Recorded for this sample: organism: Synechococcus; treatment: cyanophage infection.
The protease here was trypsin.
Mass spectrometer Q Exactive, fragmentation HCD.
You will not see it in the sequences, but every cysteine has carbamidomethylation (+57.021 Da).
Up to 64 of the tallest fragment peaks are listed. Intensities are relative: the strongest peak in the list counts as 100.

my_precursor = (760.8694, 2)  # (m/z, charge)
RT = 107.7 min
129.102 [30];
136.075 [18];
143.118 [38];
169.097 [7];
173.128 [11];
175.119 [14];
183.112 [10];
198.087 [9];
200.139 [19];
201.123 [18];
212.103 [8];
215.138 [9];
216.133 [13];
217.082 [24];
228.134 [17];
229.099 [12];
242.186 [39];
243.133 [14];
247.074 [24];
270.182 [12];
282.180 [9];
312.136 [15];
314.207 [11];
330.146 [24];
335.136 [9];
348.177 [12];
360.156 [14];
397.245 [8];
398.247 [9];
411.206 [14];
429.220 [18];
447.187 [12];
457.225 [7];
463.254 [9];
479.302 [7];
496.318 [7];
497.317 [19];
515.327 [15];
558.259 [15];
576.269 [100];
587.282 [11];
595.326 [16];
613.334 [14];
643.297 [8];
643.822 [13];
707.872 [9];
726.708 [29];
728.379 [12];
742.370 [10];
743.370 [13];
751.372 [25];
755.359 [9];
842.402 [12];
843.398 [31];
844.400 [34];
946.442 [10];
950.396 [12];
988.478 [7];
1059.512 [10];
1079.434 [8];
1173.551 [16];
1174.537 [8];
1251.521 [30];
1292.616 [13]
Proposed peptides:
  MDLSKPSTQANLES	secure, 99%
Modifications: none; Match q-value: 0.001; Neutral mass: 1519.724 Da; Specificity: one end was not made by the enzyme; Residues the ladder does not order: M1-D2, P6-Q9, E13-S14
Peak annotations:
217.082: y2-H2O
247.074: b2
348.177: y3
360.156: b3
447.187: b4
558.259: b5-NH3
587.282: b11^2+
643.297: y6-H2O
643.822: b12^2+
842.402: b8-H2O
843.398: b8-NH3
946.442: y9
988.478: b9
1059.512: b10
1173.551: b11